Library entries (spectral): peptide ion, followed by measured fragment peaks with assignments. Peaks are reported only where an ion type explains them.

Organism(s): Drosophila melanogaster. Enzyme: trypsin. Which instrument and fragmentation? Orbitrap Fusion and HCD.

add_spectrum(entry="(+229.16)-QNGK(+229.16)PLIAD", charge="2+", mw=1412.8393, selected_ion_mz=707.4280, ions=[(230.17, 80, "whole tag"), (324.23, 5, "PLI internal"), (330.23, 12, "a1"), (358.23, 23, "b1"), (443.78, 57, "b4++"), (472.27, 12, "b2"), (492.30, 10, "b5++"), (528.30, 8, "y5"), (529.29, 11, "b3"), (529.33, 9, "NGK(+229.16) internal"), (540.33, 7, "b6-NH3++"), (548.85, 100, "b6++"), (605.39, 45, "b7++"), (640.91, 14, "b8++"), (698.42, 6, "parent-H2O++"), (698.91, 10, "parent-NH3++"), (858.56, 6, "a4"), (885.56, 5, "y6"), (886.55, 8, "b4"), (942.57, 9, "y7"), (1056.62, 9, "y8")])
Probability correct: 99%